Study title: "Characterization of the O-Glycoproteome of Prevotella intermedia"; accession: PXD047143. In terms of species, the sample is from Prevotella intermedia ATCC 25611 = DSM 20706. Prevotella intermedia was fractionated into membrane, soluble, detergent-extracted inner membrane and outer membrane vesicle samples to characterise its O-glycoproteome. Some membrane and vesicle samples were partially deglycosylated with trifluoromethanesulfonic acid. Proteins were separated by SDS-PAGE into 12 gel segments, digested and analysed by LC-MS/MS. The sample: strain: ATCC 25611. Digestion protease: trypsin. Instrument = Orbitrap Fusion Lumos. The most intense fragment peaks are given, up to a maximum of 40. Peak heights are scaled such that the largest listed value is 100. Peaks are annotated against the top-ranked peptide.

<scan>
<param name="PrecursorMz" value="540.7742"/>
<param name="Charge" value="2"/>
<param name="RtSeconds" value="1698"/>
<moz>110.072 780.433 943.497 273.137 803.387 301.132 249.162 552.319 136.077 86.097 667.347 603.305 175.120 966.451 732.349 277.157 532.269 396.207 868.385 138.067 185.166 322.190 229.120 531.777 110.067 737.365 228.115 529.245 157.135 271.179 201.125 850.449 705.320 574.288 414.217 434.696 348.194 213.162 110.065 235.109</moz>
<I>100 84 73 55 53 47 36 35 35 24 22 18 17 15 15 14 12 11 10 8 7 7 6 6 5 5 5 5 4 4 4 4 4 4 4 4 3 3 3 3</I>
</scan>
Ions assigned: 175.120 (y1), 552.319 (y4), 667.347 (y5), 780.433 (y6), 943.497 (y7), 301.132 (b2), 414.217 (b3), 529.245 (b4), 271.179 (y2-NH3), 396.207 (b3-H2O), 273.137 (a2), 531.777 (precursor-H2O(2+)), 532.269 (precursor-NH3(2+)), 201.125 (internal ID-CO), 229.120 (internal ID), 249.162 (internal YI-CO), 277.157 (internal YI), 86.097 (imm(L/I)), 110.072 (imm(H)), 136.077 (imm(Y))
ID: HYIDTYLR (probable, 90%)
PTMs: none
Formula: C50H73N13O14
Calculated mass: 1079.5400 Da
Explained intensity: 77%
Measured neutral mass: 1079.534 Da
Residues the ladder does not order: T5-L7